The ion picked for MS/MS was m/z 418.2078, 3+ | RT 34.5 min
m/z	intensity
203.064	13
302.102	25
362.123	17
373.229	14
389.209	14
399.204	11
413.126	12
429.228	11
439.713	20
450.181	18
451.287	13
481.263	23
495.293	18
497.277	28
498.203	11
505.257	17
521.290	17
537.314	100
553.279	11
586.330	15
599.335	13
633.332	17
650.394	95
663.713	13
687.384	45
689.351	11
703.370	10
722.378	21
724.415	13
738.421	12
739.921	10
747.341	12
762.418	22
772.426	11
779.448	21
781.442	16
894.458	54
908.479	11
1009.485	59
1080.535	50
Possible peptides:
1. ATADDELSFKR	near certain, 99%
Modifications: none
Precursor error: -6.3 ppm
Bond coverage: 6 of 10
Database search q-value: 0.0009
From protein: Growth factor receptor-bound protein 2 (GRB2, P62993)
Measured neutral mass: 1251.602 Da
Peak annotations: y8²⁺ = 505.26, y4 = 537.31, y5 = 650.39, y6-NH3 = 762.42, y6 = 779.45, y7 = 894.46, y8 = 1009.49, y9 = 1080.54

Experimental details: Organism(s): Homo sapiens. Recorded for this sample: material: esophageal biopsy. The sample was digested using trypsin. Acquired on timsTOF Pro 2.